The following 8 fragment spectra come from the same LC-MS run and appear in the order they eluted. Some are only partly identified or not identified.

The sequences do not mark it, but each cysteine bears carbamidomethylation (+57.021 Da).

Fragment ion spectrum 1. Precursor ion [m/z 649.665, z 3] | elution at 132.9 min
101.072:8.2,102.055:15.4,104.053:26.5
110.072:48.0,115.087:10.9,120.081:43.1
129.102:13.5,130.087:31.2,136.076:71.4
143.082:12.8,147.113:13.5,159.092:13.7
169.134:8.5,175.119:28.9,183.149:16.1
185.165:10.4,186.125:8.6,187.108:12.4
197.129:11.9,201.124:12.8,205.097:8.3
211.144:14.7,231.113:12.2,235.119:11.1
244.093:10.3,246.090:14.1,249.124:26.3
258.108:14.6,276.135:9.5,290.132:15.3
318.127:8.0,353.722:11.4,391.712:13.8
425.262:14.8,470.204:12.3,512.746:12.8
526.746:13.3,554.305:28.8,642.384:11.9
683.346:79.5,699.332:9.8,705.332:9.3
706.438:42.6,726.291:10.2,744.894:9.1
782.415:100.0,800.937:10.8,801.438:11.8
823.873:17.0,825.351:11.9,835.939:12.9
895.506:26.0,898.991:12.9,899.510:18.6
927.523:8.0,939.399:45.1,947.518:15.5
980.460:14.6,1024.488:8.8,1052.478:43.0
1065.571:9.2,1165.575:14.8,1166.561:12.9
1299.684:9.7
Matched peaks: 175.119 -> y1, 425.262 -> y3, 554.305 -> y4, 683.346 -> y5, 782.415 -> y6, 391.712 -> y6++, 895.506 -> y7, 246.090 -> b2, 726.291 -> b6, 825.351 -> b7, 939.399 -> b8, 470.204 -> b8++, 1052.478 -> b9, 526.746 -> b9++, 1165.575 -> b10, 1024.488 -> a9, 102.055 -> immonium E, 104.053 -> immonium M, 110.072 -> immonium H
Likeliest peptide: MNVDHEVNLLVEEIHR
Assignment confidence: secure

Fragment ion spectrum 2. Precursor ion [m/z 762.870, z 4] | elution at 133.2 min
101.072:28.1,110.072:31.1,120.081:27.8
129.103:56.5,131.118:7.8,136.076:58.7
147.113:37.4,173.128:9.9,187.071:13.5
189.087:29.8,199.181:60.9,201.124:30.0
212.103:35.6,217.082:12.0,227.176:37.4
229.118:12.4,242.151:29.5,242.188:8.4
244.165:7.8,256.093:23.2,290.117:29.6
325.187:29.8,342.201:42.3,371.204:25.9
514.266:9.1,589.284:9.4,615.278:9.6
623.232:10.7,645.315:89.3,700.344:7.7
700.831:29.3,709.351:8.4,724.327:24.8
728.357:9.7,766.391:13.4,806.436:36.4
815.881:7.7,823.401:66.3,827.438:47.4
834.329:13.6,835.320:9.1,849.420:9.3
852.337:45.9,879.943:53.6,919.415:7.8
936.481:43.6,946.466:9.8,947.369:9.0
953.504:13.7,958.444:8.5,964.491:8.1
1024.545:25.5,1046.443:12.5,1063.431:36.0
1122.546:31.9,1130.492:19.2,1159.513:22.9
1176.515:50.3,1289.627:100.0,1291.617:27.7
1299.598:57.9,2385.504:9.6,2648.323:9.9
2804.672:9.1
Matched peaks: 147.113 -> y1, 371.204 -> y3, 615.278 -> y5, 728.357 -> y6, 964.491 -> y8, 645.315 -> y12++, 709.351 -> y13++, 823.401 -> y15++, 879.943 -> y16++, 936.481 -> y17++, 217.082 -> b2, 623.232 -> b6, 852.337 -> b8, 1063.431 -> b10, 1176.515 -> b11, 129.103 -> y1-H2O, 946.466 -> y8-H2O, 700.344 -> y13-H2O++, 700.831 -> y13-NH3++, 256.093 -> b3-H2O, 834.329 -> b8-H2O, 835.320 -> b8-NH3, 189.087 -> a2, 187.071 -> int(GE), 199.181 -> int(II-CO), 201.124 -> int(LD-CO), 212.103 -> int(PN), 227.176 -> int(II), 229.118 -> int(LD), 242.151 -> int(IQ), 325.187 -> int(PNI), 342.201 -> int(ILD), 101.072 -> immonium Q, 110.072 -> immonium H, 136.076 -> immonium Y
Likeliest peptide: DTGEGYQTPNIILDIQPGGNHVIEDSHK isolated at M+1
Assignment confidence: uncertain
Lower-ranked matches: DTGEGYQTPN(+0.98)IILDIQPGGNHVIEDSHK [uncertain]
Either deamidation, or the instrument picked a heavier isotope.

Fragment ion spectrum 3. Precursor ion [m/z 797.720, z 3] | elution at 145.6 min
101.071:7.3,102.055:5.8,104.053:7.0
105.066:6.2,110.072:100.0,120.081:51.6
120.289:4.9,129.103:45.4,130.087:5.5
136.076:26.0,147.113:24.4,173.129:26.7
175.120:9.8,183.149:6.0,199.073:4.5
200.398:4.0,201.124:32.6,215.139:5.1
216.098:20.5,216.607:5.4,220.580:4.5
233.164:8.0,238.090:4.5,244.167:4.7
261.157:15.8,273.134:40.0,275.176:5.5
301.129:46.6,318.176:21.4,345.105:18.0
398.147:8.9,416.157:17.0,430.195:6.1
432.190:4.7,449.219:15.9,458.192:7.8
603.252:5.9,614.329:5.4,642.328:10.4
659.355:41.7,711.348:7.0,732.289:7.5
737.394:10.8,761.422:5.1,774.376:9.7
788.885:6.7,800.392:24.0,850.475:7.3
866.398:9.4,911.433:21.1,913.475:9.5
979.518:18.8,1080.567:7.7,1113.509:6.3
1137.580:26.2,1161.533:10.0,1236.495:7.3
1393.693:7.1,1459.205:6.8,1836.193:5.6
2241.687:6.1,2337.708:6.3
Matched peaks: 147.113 -> y1, 261.157 -> y2, 318.176 -> y3, 449.219 -> y4, 659.355 -> y6, 774.376 -> y7, 911.433 -> y8, 1161.533 -> y10, 301.129 -> b2, 416.157 -> b3, 642.328 -> b5, 800.392 -> b7, 913.475 -> b8, 866.398 -> b15++, 129.103 -> y1-H2O, 130.087 -> y1-NH3, 432.190 -> y4-NH3, 398.147 -> b3-H2O, 711.348 -> b6-H2O, 1113.509 -> b20-H2O++, 273.134 -> a2, 614.329 -> a5, 173.129 -> int(LS-CO), 201.124 -> int(LS), 216.098 -> int(SQ), 101.071 -> immonium Q, 104.053 -> immonium M, 110.072 -> immonium H, 136.076 -> immonium Y
Likeliest peptide: HYDLLSALSQTSYHDPIMGNK isolated at M+1
Assignment confidence: probable

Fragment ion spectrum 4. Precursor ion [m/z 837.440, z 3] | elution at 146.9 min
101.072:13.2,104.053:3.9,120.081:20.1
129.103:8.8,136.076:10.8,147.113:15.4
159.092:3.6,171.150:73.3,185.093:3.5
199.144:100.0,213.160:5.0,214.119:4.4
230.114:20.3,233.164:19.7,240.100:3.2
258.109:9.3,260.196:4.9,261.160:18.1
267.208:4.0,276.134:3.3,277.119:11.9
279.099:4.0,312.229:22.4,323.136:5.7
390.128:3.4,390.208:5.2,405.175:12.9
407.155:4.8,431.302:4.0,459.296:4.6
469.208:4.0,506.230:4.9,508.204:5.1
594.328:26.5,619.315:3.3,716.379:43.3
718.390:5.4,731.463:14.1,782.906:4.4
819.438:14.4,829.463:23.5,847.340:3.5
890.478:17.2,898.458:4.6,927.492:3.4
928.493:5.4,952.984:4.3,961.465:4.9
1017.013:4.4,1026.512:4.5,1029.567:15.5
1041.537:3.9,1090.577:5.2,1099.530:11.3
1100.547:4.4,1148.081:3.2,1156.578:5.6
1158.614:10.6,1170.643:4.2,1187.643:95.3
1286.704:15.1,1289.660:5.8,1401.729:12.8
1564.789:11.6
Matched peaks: 147.113 -> y1, 260.196 -> y2, 718.390 -> y6, 819.438 -> y7, 890.478 -> y8, 1090.577 -> y10, 1187.643 -> y11, 594.328 -> y11++, 1286.704 -> y12, 1401.729 -> y13, 1564.789 -> y14, 782.906 -> y14++, 1099.530 -> y19++, 199.144 -> b2, 312.229 -> b3, 459.296 -> b4, 129.103 -> y1-H2O, 952.984 -> y17-NH3++, 1017.013 -> y18-H2O++, 927.492 -> b8-H2O, 928.493 -> b8-NH3, 171.150 -> a2, 431.302 -> a4, 185.093 -> int(PS), 213.160 -> int(VI), 230.114 -> int(QT), 233.164 -> int(IF-CO), 240.100 -> int(EQ-H2O), 258.109 -> int(EQ), 261.160 -> int(IF), 277.119 -> int(FE), 279.099 -> int(YD), 405.175 -> int(FEQ), 407.155 -> int(QYD), 508.204 -> int(TQYD), 101.072 -> immonium Q, 120.081 -> immonium F, 136.076 -> immonium Y
Likeliest peptide: VVIFEQTQYDVPSLATHSAYLK isolated at M+1
Assignment confidence: probable

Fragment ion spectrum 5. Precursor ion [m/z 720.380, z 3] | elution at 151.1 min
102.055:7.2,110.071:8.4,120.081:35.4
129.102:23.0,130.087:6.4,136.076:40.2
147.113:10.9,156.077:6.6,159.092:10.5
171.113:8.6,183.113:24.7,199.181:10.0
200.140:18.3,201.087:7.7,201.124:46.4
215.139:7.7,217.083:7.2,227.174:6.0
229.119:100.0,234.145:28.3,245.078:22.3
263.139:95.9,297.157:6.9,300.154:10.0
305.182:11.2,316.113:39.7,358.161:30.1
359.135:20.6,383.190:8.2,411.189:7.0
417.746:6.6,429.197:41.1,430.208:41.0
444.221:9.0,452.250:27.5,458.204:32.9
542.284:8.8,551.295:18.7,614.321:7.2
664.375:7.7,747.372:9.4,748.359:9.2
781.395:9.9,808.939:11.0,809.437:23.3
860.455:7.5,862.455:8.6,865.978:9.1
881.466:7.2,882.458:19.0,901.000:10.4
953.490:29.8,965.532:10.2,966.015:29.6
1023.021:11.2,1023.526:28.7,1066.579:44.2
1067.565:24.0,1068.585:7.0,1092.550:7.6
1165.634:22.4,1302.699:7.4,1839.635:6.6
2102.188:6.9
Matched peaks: 147.113 -> y1, 234.145 -> y2, 305.182 -> y3, 452.250 -> y4, 882.458 -> y8, 953.490 -> y9, 1066.579 -> y10, 1165.634 -> y11, 1302.699 -> y12, 809.437 -> y15++, 865.978 -> y16++, 966.015 -> y18++, 1023.526 -> y19++, 229.119 -> b2, 358.161 -> b3, 429.197 -> b4, 542.284 -> b5, 129.102 -> y1-H2O, 130.087 -> y1-NH3, 411.189 -> b4-H2O, 201.124 -> a2, 199.181 -> int(LI-CO), 201.087 -> int(EA), 217.083 -> int(SE), 227.174 -> int(LI), 245.078 -> int(DE), 316.113 -> int(DEA), 102.055 -> immonium E, 110.071 -> immonium H, 120.081 -> immonium F
Likeliest peptide: IDEALIN(+0.98)SHVLATSEIFASK
Assignment confidence: secure

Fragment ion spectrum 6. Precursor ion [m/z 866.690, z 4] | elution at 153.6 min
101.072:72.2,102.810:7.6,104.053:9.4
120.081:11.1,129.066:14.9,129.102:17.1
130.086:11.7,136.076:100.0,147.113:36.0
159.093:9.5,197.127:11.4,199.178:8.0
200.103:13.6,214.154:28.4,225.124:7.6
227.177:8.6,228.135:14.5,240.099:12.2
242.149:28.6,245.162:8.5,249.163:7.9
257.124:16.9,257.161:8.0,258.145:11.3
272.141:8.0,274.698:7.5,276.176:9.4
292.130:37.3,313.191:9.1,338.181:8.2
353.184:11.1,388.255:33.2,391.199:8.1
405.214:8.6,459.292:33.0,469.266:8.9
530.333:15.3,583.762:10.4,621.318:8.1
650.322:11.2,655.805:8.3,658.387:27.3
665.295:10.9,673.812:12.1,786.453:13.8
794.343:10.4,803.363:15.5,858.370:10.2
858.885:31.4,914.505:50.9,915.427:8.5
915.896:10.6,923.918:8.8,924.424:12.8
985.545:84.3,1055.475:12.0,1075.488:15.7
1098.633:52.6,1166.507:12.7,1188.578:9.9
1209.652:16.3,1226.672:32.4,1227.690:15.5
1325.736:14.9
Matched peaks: 147.113 -> y1, 388.255 -> y3, 459.292 -> y4, 530.333 -> y5, 658.387 -> y6, 786.453 -> y7, 914.505 -> y8, 985.545 -> y9, 1098.633 -> y10, 1226.672 -> y11, 1325.736 -> y12, 242.149 -> b2, 1055.475 -> b8, 673.812 -> b10++, 803.363 -> b12++, 923.918 -> b14++, 129.102 -> y1-H2O, 130.086 -> y1-NH3, 257.161 -> y2-H2O, 258.145 -> y2-NH3, 1209.652 -> y11-NH3, 225.124 -> b2-NH3, 353.184 -> b3-NH3, 1166.507 -> b9-NH3, 583.762 -> b9-NH3++, 665.295 -> b10-NH3++, 794.343 -> b12-H2O++, 858.370 -> b13-H2O++, 858.885 -> b13-NH3++, 915.427 -> b14-NH3++, 101.072 -> a1, 214.154 -> a2, 200.103 -> int(AQ), 228.135 -> int(QV), 257.124 -> int(QQ), 292.130 -> int(YQ), 391.199 -> int(YQV), 405.214 -> int(QLY), 104.053 -> immonium M, 136.076 -> immonium Y, 924.424 -> b14++ 13C
Likeliest peptide: QLQEQHYQQYMQQLYQVQLAQQQAALQK isolated at M+1
Assignment confidence: probable

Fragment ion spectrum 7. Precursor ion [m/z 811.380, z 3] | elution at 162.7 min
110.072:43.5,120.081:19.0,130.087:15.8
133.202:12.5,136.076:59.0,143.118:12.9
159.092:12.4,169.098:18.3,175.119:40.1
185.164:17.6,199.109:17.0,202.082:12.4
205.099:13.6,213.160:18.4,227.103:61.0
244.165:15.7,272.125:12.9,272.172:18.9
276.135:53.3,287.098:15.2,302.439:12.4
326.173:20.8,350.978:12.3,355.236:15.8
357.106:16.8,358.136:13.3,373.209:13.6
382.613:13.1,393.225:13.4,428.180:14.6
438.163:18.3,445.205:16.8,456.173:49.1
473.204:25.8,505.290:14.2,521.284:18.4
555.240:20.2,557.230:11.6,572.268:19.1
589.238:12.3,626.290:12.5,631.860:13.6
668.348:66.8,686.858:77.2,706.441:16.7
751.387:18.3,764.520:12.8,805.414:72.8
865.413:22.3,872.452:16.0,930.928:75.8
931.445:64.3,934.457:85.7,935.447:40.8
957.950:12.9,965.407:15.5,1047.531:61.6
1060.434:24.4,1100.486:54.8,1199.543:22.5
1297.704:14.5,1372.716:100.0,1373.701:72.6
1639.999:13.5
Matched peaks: 175.119 -> y1, 393.225 -> y3, 521.284 -> y4, 668.348 -> y5, 805.414 -> y6, 934.457 -> y7, 1047.531 -> y8, 1372.716 -> y11, 686.858 -> y11++, 865.413 -> y15++, 930.928 -> y16++, 272.125 -> b3, 473.204 -> b5, 572.268 -> b6, 1060.434 -> b11, 456.173 -> b5-NH3, 555.240 -> b6-NH3, 445.205 -> a5, 169.098 -> int(AP), 185.164 -> int(VL-CO), 199.109 -> int(PE-CO), 202.082 -> int(SN), 213.160 -> int(VL), 227.103 -> int(PE), 276.135 -> int(FQ), 287.098 -> int(NDG), 326.173 -> int(PEV), 358.136 -> int(NDGA), 110.072 -> immonium H, 120.081 -> immonium F
Likeliest peptide: VN(+0.98)GSNVMNDGAPEVLEHFQAFR
Assignment confidence: secure

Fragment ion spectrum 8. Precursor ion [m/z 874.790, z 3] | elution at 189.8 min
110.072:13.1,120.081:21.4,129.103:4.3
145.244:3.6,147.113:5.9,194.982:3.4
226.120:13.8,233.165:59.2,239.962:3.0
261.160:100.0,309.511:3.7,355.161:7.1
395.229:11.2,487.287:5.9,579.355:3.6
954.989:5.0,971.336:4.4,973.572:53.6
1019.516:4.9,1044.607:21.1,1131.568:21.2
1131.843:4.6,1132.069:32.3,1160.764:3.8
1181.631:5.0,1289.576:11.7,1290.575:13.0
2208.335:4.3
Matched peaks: 147.113 -> y1, 395.229 -> y3, 579.355 -> y5, 973.572 -> y9, 487.287 -> y9++, 1044.607 -> y10, 1132.069 -> y20++, 261.160 -> b2, 129.103 -> y1-H2O, 233.165 -> a2, 110.072 -> immonium H, 120.081 -> immonium F
Likeliest peptide: LFVPQ(+0.98)ESDTLFYHAPPLSAITFK
Assignment confidence: probable

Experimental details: Organism: Homo sapiens. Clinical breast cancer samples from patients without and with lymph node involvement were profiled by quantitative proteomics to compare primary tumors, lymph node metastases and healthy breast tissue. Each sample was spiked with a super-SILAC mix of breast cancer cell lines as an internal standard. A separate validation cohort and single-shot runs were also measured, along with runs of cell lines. Sample conditions: strain: MCF7; material: cell line. Cleavage enzyme: trypsin. The peptide ions were fragmented by HCD.